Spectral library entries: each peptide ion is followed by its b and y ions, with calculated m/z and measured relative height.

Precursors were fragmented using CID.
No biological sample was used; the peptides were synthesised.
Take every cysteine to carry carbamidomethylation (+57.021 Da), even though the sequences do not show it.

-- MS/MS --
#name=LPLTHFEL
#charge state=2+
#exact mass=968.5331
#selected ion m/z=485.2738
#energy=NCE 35
# m/z	Relative	annotation
211.144	9	b2
261.145	3	y2
324.228	2	b3
355.205	1	b6(2+)
380.205	7	y6(2+)
408.213	6	y3
419.727	76	b7(2+)
425.276	2	b4
428.732	100	y7(2+)
545.272	3	y4
562.335	10	b5
646.320	7	y5
709.403	9	b6
759.404	22	y6
838.446	16	b7
856.456	17	y7

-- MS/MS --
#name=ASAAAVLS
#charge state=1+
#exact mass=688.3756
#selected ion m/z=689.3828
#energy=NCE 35
# m/z	Relative	annotation
372.188	8	b5
471.256	47	b6
531.314	2	y6
584.340	100	b7

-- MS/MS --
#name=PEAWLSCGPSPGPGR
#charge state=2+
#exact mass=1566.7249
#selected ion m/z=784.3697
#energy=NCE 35
# m/z	Relative	annotation
227.103	4	b2
298.140	23	b3
329.193	6	y3
362.690	4	y8(2+)
386.215	6	y4
442.706	6	y9(2+)
483.267	58	y5
484.219	25	b4
486.222	6	y10(2+)
542.764	4	y11(2+)
570.299	9	y6
597.303	25	b5
635.803	9	y12(2+)
667.352	28	y7
671.322	26	y13(2+)
684.335	21	b6
724.374	51	y8
735.843	9	y14(2+)
844.366	11	b7
884.404	36	y9
901.387	8	b8
971.436	100	y10
998.440	4	b9
1084.520	57	y11
1085.472	47	b10
1182.525	4	b11
1239.546	6	b12
1270.600	23	y12
1341.637	15	y13
1393.620	8	b14

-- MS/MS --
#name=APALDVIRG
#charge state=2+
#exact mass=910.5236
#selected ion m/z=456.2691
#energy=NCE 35
# m/z	Relative	annotation
169.097	14	b2
232.140	4	y2
240.134	13	b3
336.706	1	y6(2+)
345.224	10	y3
353.218	14	b4
372.224	2	y7(2+)
418.753	43	b8(2+)
420.751	100	y8(2+)
444.293	17	y4
468.245	6	b5
559.320	50	y5
567.314	4	b6
672.404	23	y6
680.398	2	b7
743.441	35	y7
840.494	2	y8